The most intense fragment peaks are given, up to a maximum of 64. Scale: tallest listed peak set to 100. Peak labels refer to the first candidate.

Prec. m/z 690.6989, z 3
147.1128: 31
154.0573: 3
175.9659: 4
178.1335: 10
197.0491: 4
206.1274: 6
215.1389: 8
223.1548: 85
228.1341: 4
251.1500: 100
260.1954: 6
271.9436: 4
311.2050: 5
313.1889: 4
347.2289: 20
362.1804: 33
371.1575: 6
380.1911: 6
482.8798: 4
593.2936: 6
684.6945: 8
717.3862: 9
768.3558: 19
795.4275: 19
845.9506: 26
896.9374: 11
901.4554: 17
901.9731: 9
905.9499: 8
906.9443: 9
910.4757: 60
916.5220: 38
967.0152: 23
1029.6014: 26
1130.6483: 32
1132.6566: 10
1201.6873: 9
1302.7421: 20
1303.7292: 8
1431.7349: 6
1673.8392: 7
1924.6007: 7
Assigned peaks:
147.1128,y1 +K
260.1954,y2 +L
347.2289,y3 +S
916.5220,y8
1029.6014,y9 +L
1130.6483,y10 +T
1201.6873,y11 +A
1302.7421,y12 +T
795.4275,y15^2 +TGE
845.9506,y16^2 +T
910.4757,y17^2 +E
967.0152,y18^2 +L
251.1500,b2 +HL
380.1911,b3 +E
768.3558,b7
905.9499,b17^2
362.1804,b3-18
896.9374,b17-18^2
223.1548,a2
684.6945,parent-18^3
215.1389,int. TL
Top hit: HLETTGETATLANRVESLK
Assignment confidence: confident
Modifications: none
Formula: C87H148N26O32
Calculated mass: 2069.0753 Da
Mass error: -0.2 ppm
Intensity explained: 81%
Bond coverage: 12 of 18
Protein match: Alanine--tRNA ligase (alaS, P61698)
Protein positions: 749-767
Organism: Bdellovibrio bacteriovorus
Neutral mass: 2069.075 Da

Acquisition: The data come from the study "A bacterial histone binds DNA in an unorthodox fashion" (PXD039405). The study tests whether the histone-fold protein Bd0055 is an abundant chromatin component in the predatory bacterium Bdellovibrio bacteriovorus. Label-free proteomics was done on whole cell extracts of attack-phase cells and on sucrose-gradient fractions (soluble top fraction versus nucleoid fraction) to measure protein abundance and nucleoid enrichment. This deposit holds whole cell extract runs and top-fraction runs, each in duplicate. The sample: organism: Bdellovibrio bacteriovorus; material: cells; extract: whole cell extract; method: Q Exactive, HCD, 120 min gradient. The digesting enzyme was trypsin. Ion dissociation was performed by HCD.